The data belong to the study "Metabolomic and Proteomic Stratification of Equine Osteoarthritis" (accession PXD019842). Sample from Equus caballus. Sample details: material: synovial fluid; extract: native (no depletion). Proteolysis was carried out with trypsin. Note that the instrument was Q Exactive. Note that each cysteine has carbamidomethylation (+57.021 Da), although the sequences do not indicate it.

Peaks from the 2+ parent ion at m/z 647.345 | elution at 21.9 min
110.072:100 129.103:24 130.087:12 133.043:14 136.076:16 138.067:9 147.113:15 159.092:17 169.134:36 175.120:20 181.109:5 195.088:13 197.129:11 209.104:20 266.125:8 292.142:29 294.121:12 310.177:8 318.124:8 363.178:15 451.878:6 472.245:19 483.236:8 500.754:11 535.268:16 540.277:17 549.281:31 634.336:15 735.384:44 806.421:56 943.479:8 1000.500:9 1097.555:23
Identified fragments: 175.120 y1 | 535.268 y4 | 634.336 y5 | 735.384 y6 | 806.421 y7 | 943.479 y8 | 472.245 y8(2+) | 1000.500 y9 | 500.754 y9(2+) | 1097.555 y10 | 549.281 y10(2+) | 197.129 b2 | 318.124 y2-NH3 | 540.277 y10-H2O(2+) | 169.134 a2 | 181.109 internal HA-CO | 195.088 internal GH | 209.104 internal HA | 266.125 internal GHA | 292.142 internal PGH | 363.178 internal PGHA | 110.072 Imm-H | 133.043 Imm-C(cam)
Peptide: PVPGHATVTVCR
Confidence in the match: 99%
Modified residues: only the fixed ones
Chemical formula: C55H92N18O16S
Monoisotopic mass: 1292.6659 Da
Bond coverage: 8 of 11
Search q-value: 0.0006
Protein match: Alpha-2-macroglobulin (A2M, F6RI47)
Protein positions: 259-270
Organism: Equus caballus